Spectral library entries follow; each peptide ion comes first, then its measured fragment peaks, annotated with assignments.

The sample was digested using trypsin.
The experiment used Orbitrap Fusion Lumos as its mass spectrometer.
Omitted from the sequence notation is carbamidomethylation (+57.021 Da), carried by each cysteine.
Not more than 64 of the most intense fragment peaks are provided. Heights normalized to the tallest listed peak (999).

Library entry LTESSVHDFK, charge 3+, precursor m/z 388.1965
102.055   147 [E immonium]
110.071   512 [H immonium]
120.081   209 [F immonium]
125.107   113
129.102   516 [y_1-H2O]
130.086   283 [y_1-NH3]
131.049   86
140.070   328
142.123   266
147.113   560 [y_1]
152.107   140
159.076   64
168.065   153
169.133   79
171.076   86
173.128   115
175.119   91
183.113   74
185.092   215
187.144   336 [a_2]
189.087   77
197.129   62 [b_2-H2O]
199.071   67
203.102   999
213.087   141
215.139   101 [b_2]
231.097   358
237.135   64
253.093   866
260.197   109
262.118   132
262.151   164
276.170   72 [y_2-H2O]
294.181   746 [y_2]
324.166   59 [internal SVH]
329.127   115
352.161   194 [internal VHD]
371.139   131
382.150   152
383.203   107
391.196   92 [y_3-H2O]
400.160   158 [internal HDF]
409.207   262 [y_3]
411.199   200 [internal SSVH]
418.172   82
439.193   169 [internal SVHD]
504.280   128
508.215   64
522.229   105
526.225   519
528.255   146 [y_4-H2O]
546.267   700 [y_4]
575.315   390
637.256   298
645.330   221 [y_5]
655.276   109
662.346   576
673.292   142
732.367   237 [y_6]
756.320   103
819.399   780 [y_7]
819.405   134
930.428   126 [y_8-H2O]
948.441   84 [y_8]
Confidence: high, 99%

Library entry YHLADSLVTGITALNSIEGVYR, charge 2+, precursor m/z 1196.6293
107.374   27
110.071   76 [H immonium]
112.605   36
132.918   38
136.075   46 [Y immonium]
136.146   40
140.480   37
146.545   44
166.061   79
175.119   81 [y_1]
178.189   132
251.149   68 [internal HL]
273.134   129 [a_2]
284.103   173
301.129   999 [b_2]
387.189   56 [internal LADS]
396.202   58 [b_3-H2O]
414.213   522 [b_3]
474.232   60
485.250   58 [b_4]
494.273   231 [y_4]
600.276   73 [b_5]
669.304   81 [b_6-H2O]
687.311   88 [b_6]
736.397   55 [y_6]
782.383   158 [b_7-H2O]
800.391   184 [b_7]
900.461   53
1222.631   212 [y_11]
1392.755   413 [y_13]
1493.797   269 [y_14]
1494.780   235
1495.815   71
1592.870   137 [y_15]
1593.846   149
1594.877   57
1793.953   82
Confidence: high, 99%

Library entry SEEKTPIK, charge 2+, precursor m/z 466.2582
102.055   80 [E immonium]
110.071   124
126.054   142
129.102   926 [y_1-H2O]
129.113   45
130.086   595 [y_1-NH3]
147.113   854 [y_1]
154.050   174
171.076   251
175.118   55
183.148   134 [internal PI-CO]
187.143   64
189.087   999 [a_2]
199.107   117 [internal TP]
209.103   43
211.144   90 [internal PI]
217.081   777 [b_2]
221.128   102
225.098   80
227.102   66
230.150   76 [internal KT]
240.133   278 [internal EK-H2O]
258.146   106 [internal EK]
260.197   85 [y_2]
304.163   50
312.191   66 [internal TPI]
314.649   50
327.659   69 [b_6-H2O²⁺]
336.662   100 [b_6²⁺]
339.237   44 [y_3-H2O]
341.187   87
346.123   124 [b_3]
349.215   238 [y_6-H2O²⁺]
357.249   776 [y_3]
358.210   48
359.193   95 [internal EKT]
422.741   59 [y_7²⁺]
440.287   126 [y_4-H2O]
457.250   104 [prec-H2O²⁺]
458.297   375 [y_4]
474.222   144 [b_4]
513.233   85
539.246   187
551.320   90
557.256   156 [b_5-H2O]
568.375   55 [y_5-H2O]
573.334   267
575.266   426 [b_5]
586.393   227 [y_5]
643.329   54
644.325   154 [a_6]
654.312   48 [b_6-H2O]
672.321   196 [b_6]
684.372   46
697.424   250 [y_6-H2O]
701.393   129
704.388   49
715.436   989 [y_6]
767.396   120 [b_7-H2O]
785.401   145 [b_7]
803.368   49
826.466   291 [y_7-H2O]
844.471   68 [y_7]
931.508   788 [prec]
Confidence: high, 99%

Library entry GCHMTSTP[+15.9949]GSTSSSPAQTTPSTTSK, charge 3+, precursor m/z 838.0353
110.071   70 [H immonium]
141.102   81 [internal PA-CO]
143.081   55 [internal P[+15.9949]G-CO]
147.112   34 [y_1]
157.060   34
169.097   105 [internal PA]
171.076   138 [internal P[+15.9949]G]
185.092   50 [internal SP]
189.086   41 [internal TS]
230.113   42 [internal QT]
234.144   68 [y_2]
240.098   87 [internal P[+15.9949]GS-H2O]
246.097   56
258.108   73 [internal P[+15.9949]GS]
268.128   44
269.105   41 [internal HM]
297.155   187 [internal PAQ]
323.135   70
335.193   90 [y_3]
337.107   36 [b_3-H2O]
341.144   90
355.117   212 [b_3]
359.153   35 [internal STP[+15.9949]G]
380.190   49
410.157   45
428.177   38
436.240   61 [y_4]
458.162   47 [a_4]
463.226   35
481.241   40
486.158   160 [b_4]
498.684   35
507.690   35 [b_10-H2O²⁺]
523.270   43 [y_5]
540.207   43
569.195   57 [b_5-H2O]
587.206   204 [b_5]
602.309   73 [y_6-H2O]
620.324   999 [y_6]
656.226   93 [b_6-H2O]
674.238   90 [b_6]
721.372   245 [y_7]
739.260   197
757.275   315 [b_7-H2O]
775.284   303 [b_7]
820.391   77
822.419   412 [y_8]
932.468   85 [y_9-H2O]
933.451   158 [y_9-NH3]
945.343   92
950.479   194 [y_9]
1014.372   96 [b_10-H2O]
1021.512   191 [y_10]
1032.372   44
1100.546   40 [y_11-H2O]
1101.540   55 [y_11-NH3]
1101.551   102
1116.419   56
1118.566   862 [y_11]
1166.431   45
1205.596   105 [y_12]
1292.626   77 [y_13]
1376.505   71 [b_14-H2O]
1394.516   59 [b_14]
Confidence: high, 99%

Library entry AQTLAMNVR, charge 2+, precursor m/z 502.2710
101.071   19 [Q immonium]
110.071   15
129.103   18
136.075   40
155.081   20
158.092   12 [y_1-NH3]
166.050   62
169.133   19
172.108   19 [a_2]
175.119   112 [y_1]
183.076   215 [b_2-NH3]
187.144   53 [internal TL-CO]
192.102   11
197.128   22 [internal TL-H2O]
200.103   279 [b_2]
211.143   11
212.103   12
213.087   13
215.139   23 [internal TL]
237.123   276
240.097   12
257.161   19 [y_2-NH3]
265.116   78
274.187   23 [y_2]
280.164   31
283.139   88 [b_3-H2O]
284.122   30 [b_3-NH3]
286.176   19 [internal TLA]
301.150   87 [b_3]
308.160   23
312.177   30
334.174   20
351.201   56
361.689   16
368.228   19
371.205   34 [y_3-NH3]
379.199   26
388.230   60 [y_3]
393.716   12 [y_7-H2O²⁺]
394.162   35
396.227   18 [b_4-H2O]
397.209   14 [b_4-NH3]
452.224   19
481.231   12
498.256   90
519.270   227 [y_4]
573.282   14 [y_5-NH3]
590.307   568 [y_5]
611.340   110
703.390   368 [y_6]
718.365   17
722.369   16
740.382   231
760.412   42
786.425   28 [y_7-H2O]
787.411   24 [y_7-NH3]
804.438   999 [y_7]
814.423   23
896.474   81
897.456   14
903.446   33
914.483   61 [y_8-H2O]
915.470   98 [y_8-NH3]
968.497   51
Confidence: high, 99%